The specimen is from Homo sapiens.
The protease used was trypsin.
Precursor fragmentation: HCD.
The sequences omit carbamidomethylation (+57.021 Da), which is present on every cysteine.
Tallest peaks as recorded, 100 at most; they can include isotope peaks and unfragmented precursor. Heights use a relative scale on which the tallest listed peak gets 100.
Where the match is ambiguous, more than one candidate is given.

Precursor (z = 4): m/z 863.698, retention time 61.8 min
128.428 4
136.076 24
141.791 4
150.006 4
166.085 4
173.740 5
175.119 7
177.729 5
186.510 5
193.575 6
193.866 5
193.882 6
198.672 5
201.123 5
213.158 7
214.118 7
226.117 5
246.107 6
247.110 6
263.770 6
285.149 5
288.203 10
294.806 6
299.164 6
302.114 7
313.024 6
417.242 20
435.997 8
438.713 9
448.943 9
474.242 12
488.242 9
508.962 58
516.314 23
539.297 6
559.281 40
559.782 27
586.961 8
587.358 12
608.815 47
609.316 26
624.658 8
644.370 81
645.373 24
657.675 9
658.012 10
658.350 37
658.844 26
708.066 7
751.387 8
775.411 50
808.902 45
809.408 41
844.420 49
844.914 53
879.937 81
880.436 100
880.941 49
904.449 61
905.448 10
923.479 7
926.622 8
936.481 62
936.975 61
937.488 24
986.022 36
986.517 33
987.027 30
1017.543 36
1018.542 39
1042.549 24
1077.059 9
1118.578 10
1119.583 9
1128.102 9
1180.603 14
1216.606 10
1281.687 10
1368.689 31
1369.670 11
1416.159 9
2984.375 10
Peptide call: (pyro)-QDWRHLGVAAVVWDAAIVLSTYLEMGAVELR - 99%
PTMs: cyclisation to pyroglutamate on the N-terminus; Elemental formula: C158H243N41O44S; Theoretical neutral mass: 3450.7758 Da; Protein's organism: Homo sapiens; Observed mass: 3450.763 Da; Order taken from the database: Q1-G7, S20-T21
Interpreted peaks: immonium Y 136.08 | y1+ 175.12 | int. LS 201.12 | int. IV 213.16 | y2+ 288.20 | int. DW 302.11 | y3+ 417.24 | b7++ 438.71 | b8++ 488.24 | y4+ 516.31 | b10++ 559.28 | b10++ 13C 559.78 | b16+++ 586.96 | y5+ 587.36 | b11++ 608.82 | b11++ 13C 609.32 | b17+++ 624.66 | y6+ 644.37 | y6+ 13C 645.37 | b18+++ 657.68 | b18+++ 13C 658.01 | b12++ 658.35 | b13++ 751.39 | y7+ 775.41 | b14++ 808.90 | b14++ 13C 809.41 | b15++ 844.42 | b15++ 13C 844.91 | b16++ 879.94 | b16++ 13C 880.44 | b16++ 13C2 880.94 | y8+ 904.45 | y8+ 13C 905.45 | b17++ 936.48 | b17++ 13C 936.98 | b18++ 986.02 | b18++ 13C 986.52 | b18++ 13C2 987.03 | y9+ 1017.54 | y9+ 13C 1018.54 | b19++ 1042.55 | b20-H2O++ 1077.06 | y20++ 1118.58 | y10+ 1180.60 | b11+ 1216.61 | y12+ 1368.69